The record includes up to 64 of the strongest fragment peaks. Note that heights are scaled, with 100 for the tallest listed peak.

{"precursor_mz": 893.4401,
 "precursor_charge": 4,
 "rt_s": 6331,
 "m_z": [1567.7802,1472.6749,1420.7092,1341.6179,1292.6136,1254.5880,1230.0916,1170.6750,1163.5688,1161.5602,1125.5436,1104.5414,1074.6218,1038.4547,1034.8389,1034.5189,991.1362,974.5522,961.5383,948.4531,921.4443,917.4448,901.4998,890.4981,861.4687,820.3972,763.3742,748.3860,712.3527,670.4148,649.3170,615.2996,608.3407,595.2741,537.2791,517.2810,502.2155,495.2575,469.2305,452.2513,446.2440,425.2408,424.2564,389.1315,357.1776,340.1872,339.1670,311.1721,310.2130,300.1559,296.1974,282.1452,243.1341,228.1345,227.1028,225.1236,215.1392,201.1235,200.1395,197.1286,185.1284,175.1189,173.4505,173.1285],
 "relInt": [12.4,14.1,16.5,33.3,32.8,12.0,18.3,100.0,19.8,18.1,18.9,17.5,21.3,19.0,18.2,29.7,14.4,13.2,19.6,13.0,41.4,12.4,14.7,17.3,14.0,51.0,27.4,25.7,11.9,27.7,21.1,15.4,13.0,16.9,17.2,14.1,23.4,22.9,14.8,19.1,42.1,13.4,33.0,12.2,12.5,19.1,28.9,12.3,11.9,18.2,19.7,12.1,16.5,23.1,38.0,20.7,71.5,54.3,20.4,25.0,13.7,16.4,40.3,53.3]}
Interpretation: ELGGILQQC(+57.02)IHNGFGLHEFKEELTGPEYAQR [99%]
Modified residues: carbamidomethylation on C9; Calculated mass: 3569.7362 Da; Error: -1.4 ppm; Share of listed intensity explained: 37%; Cleavages seen: 17 of 30; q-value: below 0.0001; Source protein: Pyridine nucleotide-disulfide oxidoreductase (HMPREF0397_0780, D5RC45); Position in protein: 39-69; Organism: Fusobacterium nucleatum
What each peak is:
175.1189 → y1
215.1392 → a2
225.1236 → b2-H2O
228.1345 → int LGG
243.1341 → b2
282.1452 → b3-H2O
300.1559 → b3
339.1670 → b4-H2O
357.1776 → b4
452.2513 → b5-H2O
537.2791 → y4
763.3742 → y6
820.3972 → y7
917.4448 → y15^2
921.4443 → y8
1034.5189 → y9
1104.5414 → y19^2
1161.5602 → y20^2
1163.5688 → y10
1230.0916 → y21^2
1292.6136 → y11
1420.7092 → b13
1567.7802 → b14

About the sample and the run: The sample under study is from Fusobacterium nucleatum subsp. nucleatum ATCC 23726. Conditions of this sample: strain: ATCC 23726; material: cells; genome: NZ_CP028109.1. Cleavage enzyme: trypsin. MS instrument: Orbitrap Fusion | fragmentation: HCD.